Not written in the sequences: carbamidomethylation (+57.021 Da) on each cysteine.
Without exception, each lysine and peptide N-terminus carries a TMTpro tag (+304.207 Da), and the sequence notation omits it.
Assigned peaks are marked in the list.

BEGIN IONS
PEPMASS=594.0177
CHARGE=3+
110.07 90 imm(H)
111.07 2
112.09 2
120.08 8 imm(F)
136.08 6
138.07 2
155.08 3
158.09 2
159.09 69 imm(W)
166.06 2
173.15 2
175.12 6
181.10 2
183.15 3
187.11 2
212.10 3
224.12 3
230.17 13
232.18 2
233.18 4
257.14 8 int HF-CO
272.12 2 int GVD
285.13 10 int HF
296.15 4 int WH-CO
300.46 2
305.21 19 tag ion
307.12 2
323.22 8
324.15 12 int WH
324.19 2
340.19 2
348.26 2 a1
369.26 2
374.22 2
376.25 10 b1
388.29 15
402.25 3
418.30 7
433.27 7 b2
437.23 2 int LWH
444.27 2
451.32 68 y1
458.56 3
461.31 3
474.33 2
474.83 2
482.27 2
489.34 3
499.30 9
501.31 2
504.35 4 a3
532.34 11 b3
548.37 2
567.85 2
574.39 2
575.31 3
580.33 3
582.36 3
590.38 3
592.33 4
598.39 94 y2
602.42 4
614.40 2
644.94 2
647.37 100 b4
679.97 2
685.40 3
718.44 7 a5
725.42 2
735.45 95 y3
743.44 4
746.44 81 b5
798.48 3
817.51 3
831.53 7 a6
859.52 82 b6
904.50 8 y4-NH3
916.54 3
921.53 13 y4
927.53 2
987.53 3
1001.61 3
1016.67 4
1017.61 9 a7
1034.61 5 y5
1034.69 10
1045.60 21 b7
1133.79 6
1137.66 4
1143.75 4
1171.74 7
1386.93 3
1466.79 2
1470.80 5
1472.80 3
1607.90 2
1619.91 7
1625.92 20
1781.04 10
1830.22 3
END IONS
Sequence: AGVDVLWHFK (99%)
Mods: only the fixed ones
Molecular formula: C73[13C]14H132N16[15N]4O19
Monoisotopic mass: 1779.0329 Da
Precursor mass error: -0.9 ppm
Intensity explained: 75%
Species: Python bivittatus
Precursor neutral mass: 1779.031 Da
Termini: one end was not made by the enzyme
Order not shown by the fragments: none

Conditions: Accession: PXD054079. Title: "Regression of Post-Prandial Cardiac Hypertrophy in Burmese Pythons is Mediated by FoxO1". Sample source (organism): Python bivittatus. Sample details: material: heart ventricle tissue; mixed: pooled feeding timepoints (TMT multiplex). The proteins were cleaved with trypsin. Note that the instrument was Q Exactive HF-X. Fragments with a clear isotope pattern were recalculated as singly charged ions.